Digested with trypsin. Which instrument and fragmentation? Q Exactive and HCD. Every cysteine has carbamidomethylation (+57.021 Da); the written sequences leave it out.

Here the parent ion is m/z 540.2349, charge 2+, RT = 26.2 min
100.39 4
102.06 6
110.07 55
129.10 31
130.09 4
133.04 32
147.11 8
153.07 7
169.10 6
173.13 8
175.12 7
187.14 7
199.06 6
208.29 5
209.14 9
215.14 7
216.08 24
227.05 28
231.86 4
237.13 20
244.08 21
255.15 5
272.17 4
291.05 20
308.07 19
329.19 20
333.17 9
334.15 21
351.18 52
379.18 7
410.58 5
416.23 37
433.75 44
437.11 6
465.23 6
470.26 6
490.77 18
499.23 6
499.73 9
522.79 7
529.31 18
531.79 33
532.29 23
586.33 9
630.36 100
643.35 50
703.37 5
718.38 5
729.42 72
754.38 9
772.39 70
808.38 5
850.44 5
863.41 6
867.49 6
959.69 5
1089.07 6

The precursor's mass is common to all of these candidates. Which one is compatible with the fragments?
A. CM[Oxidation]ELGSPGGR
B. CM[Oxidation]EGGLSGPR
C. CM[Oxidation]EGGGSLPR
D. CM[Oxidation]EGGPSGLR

Choice B, CM[Oxidation]EGGLSGPR. Matched ions (b and y): 5 for A, 10 for B, 8 for C and 7 for D.

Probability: 99%
Peak identities: 102.06 E immonium, 133.04 a1, 175.12 y1, 244.08 b2-CH4SO, 255.15 y2-NH3, 272.17 y2, 308.07 b2, 329.19 y3, 416.23 y4, 437.11 b3, 529.31 y5, 586.33 y6, 643.35 y7, 754.38 y8-H2O, 772.39 y8